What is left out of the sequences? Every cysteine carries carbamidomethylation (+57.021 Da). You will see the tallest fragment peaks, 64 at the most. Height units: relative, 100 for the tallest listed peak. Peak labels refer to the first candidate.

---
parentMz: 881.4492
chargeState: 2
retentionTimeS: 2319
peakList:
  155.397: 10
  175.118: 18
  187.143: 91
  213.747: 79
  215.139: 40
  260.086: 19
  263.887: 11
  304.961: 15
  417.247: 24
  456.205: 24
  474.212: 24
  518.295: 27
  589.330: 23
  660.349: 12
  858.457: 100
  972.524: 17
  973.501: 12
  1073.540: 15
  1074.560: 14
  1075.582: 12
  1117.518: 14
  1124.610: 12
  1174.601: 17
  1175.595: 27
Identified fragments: 417.247 y_4; 518.295 y_5 +T; 589.330 y_6 +A; 858.457 y_9 +PTA; 973.501 y_10 +N(+0.98); 1074.560 y_11 +T; 1175.595 y_12 +T; 215.139 b_2 +TL; 474.212 b_5 +SGD; 456.205 b_5-H2O; 187.143 a_2; 260.086 internal SGD
Sequences that fit:
1. TLSGDLTTN(+0.98)PTAATGNVK 98%
Mods: deamidation on N9; Molecular formula: C73H124N20O30; Calculated mass: 1760.8792 Da; Mass error: +2.6 ppm; Intensity explained: 65%; Cleavages seen: 9 of 17; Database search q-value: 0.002; Protein's organism: Mycobacterium tuberculosis

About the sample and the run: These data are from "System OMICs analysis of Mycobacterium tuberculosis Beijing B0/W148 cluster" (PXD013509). The sample derives from Mycobacterium tuberculosis. Proteogenomic and multi-omics characterisation of Mycobacterium tuberculosis strain RUS_B0, a representative of the Beijing B0/W148 cluster, compared with reference strain H37Rv. Label-free proteomics of cultured cells was combined with genome and RNA-seq data to find expression differences, correct gene start sites and identify new genes; the H37Rv proteome came from a separate dataset. Sample conditions: material: cells; medium: Middlebrook 7H9 with OADC; extract: whole-cell lysate, in-gel trypsin digest. Proteins were proteolysed with trypsin. Instrument of acquisition: Q Exactive.